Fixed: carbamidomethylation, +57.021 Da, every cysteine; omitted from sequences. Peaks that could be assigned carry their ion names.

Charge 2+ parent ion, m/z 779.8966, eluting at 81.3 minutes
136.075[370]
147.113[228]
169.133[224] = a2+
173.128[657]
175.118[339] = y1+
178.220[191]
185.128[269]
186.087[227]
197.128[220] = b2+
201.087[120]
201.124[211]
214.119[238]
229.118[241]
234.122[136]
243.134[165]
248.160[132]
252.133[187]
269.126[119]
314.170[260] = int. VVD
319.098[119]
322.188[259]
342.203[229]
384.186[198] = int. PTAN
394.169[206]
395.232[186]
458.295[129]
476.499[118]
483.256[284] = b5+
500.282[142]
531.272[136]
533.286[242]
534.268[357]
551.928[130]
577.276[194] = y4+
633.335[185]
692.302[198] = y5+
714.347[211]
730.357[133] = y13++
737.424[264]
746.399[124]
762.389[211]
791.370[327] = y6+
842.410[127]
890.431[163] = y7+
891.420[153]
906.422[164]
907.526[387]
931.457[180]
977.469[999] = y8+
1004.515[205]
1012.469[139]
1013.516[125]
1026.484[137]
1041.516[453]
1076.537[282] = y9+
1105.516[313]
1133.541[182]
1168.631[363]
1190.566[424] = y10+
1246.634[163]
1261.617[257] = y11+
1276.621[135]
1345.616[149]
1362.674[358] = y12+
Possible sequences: {"VPTANVSVVDLT[Formyl]CR": 0.90}
Mods: formylation on T12
Chemical formula: C65H111N19O23S
Calculated mass: 1557.7821 Da
Explained intensity: 32%
Bond coverage: 11 of 13
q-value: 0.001
From protein: Glyceraldehyde-3-phosphate dehydrogenase (GAPDH, P04406)
Species: Homo sapiens
Order taken from the database: L11-C13

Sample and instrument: The sample comes from Homo sapiens. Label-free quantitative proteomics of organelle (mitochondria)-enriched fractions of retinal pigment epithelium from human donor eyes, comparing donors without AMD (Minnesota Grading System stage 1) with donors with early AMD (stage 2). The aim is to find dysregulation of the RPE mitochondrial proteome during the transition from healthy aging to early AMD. The protease here was trypsin. Acquired on Orbitrap Fusion Lumos.